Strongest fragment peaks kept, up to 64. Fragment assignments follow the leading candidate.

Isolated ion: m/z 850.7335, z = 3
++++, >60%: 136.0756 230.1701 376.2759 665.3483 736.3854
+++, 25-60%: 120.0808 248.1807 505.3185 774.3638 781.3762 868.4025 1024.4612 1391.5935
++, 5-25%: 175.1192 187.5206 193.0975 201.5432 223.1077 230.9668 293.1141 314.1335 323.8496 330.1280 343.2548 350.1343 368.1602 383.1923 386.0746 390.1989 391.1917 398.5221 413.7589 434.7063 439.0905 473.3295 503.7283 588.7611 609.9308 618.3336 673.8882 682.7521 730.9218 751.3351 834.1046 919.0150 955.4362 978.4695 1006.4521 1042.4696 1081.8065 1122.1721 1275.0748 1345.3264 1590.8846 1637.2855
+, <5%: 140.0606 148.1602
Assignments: {"imm(F)": 120.0808, "imm(Y)": 136.0756, "whole tag": 230.1701, "internal YE": 293.1141, "internal YEG": 350.1343, "internal GYF": 368.1602, "y_1": 376.2759, "y_2": 505.3185, "y_3": 665.3483, "y_4": 736.3854, "b_4": 781.3762, "b_5": 868.4025, "b_6": 955.4362, "b_7-CH4SO": 978.4695, "b_7-H2O": 1024.4612, "b_7": 1042.4696, "b_10": 1391.5935}
Call: [TMT6plex]-M[Oxidation]QFESSSYEGYFLAC[Carbamidomethyl]EK[TMT6plex]
Match confidence: very high, 99%
Monoisotopic mass: 2549.1860 Da
Error: -2.9 ppm
Bond coverage: 9 of 16
Organism: Homo sapiens
Measured neutral mass: 2549.179 Da

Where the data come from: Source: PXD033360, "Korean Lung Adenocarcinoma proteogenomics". Origin (species): Homo sapiens. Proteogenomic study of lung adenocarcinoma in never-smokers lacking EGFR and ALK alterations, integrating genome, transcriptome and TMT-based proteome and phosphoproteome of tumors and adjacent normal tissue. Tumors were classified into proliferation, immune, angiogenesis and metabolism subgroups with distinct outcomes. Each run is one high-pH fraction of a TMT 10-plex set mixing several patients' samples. Conditions of this sample: material: lung tissue; clinical group: never-smoker lung adenocarcinoma without EGFR or ALK alteration; extract: tryptic peptides, high-pH reversed-phase fraction, global proteome; fraction: 12. Proteins were cut into peptides with trypsin. The instrument in this experiment was Q Exactive; ions were fragmented by HCD.